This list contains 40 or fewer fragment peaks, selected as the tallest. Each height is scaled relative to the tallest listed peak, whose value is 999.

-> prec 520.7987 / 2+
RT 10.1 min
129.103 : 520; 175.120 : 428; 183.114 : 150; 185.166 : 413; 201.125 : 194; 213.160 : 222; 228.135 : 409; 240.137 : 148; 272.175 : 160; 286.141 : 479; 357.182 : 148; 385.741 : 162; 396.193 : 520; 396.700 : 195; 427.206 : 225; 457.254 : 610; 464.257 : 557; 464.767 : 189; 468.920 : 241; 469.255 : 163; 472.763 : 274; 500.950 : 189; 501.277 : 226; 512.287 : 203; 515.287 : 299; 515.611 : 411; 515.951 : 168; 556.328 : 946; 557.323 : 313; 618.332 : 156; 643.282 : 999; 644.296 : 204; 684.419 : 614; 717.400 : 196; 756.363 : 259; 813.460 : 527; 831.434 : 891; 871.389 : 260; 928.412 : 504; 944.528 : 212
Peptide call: LNEKVANPR - confident, 99%
Modified residues: none
Mass error: +5.2 ppm
Intensity explained: 33%
Bonds covered: 7 of 8
Measured neutral mass: 1039.583 Da
Order not fixed by the main ion series: A6-N7
Labelled peaks:
175.120: y1
272.175: y2
457.254: y4
556.328: y5
684.419: y6
813.460: y7
464.257: y8^2
228.135: b2
357.182: b3
512.287: precursor-NH3^2

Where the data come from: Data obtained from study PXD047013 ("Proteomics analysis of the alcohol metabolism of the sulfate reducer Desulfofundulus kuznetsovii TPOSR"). Sample: Desulfofundulus sp. TPOSR. Sample details: strain: TPOSR (DSM 110707); genome: GCF_011393055.1; material: cells; treatment: lactate (20 mM) as electron donor; time: mid-exponential phase. The protease used was trypsin. Precursors were fragmented using HCD; instrument: Orbitrap Exploris 480.